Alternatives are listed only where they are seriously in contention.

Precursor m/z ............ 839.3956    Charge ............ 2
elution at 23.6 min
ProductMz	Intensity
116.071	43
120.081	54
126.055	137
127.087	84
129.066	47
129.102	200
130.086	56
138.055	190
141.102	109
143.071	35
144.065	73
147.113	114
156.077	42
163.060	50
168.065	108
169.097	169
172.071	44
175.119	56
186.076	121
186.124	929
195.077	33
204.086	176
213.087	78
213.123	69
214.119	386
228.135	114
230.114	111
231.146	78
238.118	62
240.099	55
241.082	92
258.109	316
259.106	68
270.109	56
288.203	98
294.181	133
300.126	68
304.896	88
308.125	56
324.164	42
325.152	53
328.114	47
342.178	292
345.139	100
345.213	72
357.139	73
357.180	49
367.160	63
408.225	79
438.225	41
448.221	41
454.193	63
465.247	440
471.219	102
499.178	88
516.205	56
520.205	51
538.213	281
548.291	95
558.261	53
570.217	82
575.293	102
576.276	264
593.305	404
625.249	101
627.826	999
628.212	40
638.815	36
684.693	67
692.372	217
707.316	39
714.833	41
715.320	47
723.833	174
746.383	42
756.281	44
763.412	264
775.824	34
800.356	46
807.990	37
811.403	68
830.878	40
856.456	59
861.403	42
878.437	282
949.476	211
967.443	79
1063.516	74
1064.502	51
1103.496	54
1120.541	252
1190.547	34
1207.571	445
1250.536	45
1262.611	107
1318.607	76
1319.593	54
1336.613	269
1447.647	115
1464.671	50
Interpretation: NVQESGNADAVQGNFK 99%
Elemental formula: C69H108N22O27 | Calculated monoisotopic mass: 1676.7754 Da | Precursor error: +0.7 ppm | Share of listed intensity explained: 58% | Bonds covered: 14 of 15 | Protein match: Uncharacterized protein (HERILL_LOCUS5471, A0A7R8UKB6) | Location: 49-64 | Taxon: Hermetia illucens | Observed mass: 1676.777 Da | Residues the ladder does not order: N1-V2
Identified fragments: 147.113 [y1], 294.181 [y2], 408.225 [y3], 465.247 [y4], 593.305 [y5], 692.372 [y6], 763.412 [y7], 878.437 [y8], 949.476 [y9], 1063.516 [y10], 1120.541 [y11], 1207.571 [y12], 1336.613 [y13], 1464.671 [y14], 214.119 [b2], 342.178 [b3], 471.219 [b4], 800.356 [b8], 129.102 [y1-H2O], 130.086 [y1-NH3], 448.221 [y4-NH3], 576.276 [y5-NH3], 746.383 [y7-NH3], 861.403 [y8-NH3], 1190.547 [y12-NH3], 1318.607 [y13-H2O], 1319.593 [y13-NH3], 1447.647 [y14-NH3], 723.833 [y14-H2O++], 324.164 [b3-H2O], 325.152 [b3-NH3], 454.193 [b4-NH3], 186.124 [a2], 830.878 [prec-NH3++], 172.071 [int(GN)], 228.135 [int(VQ)], 230.114 [int(QE-CO)], 240.099 [int(QE-H2O)], 258.109 [int(QE)], 259.106 [int(SGN)], 345.139 [int(QES)], 357.180 [int(VQE)], 120.081 [immonium F]

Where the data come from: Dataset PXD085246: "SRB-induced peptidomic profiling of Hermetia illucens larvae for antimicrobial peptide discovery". Source organism: Hermetia illucens. The study looks for antimicrobial peptides that black soldier fly larvae make when challenged with the sulfate-reducing bacterium Desulfovibrio vulgaris. Fifth-instar larvae injected with D. vulgaris were compared with untreated control larvae by peptidomics, and upregulated peptides were screened as antimicrobial candidates. Sample conditions: material: whole larvae; time: fifth-instar larvae, 24 h after challenge; treatment: untreated control; extract: 8 M urea lysate, ultrafiltration filtrate (peptides). Take into account that no protease digestion was applied to these peptides. Instrument: Q Exactive HF-X, HCD.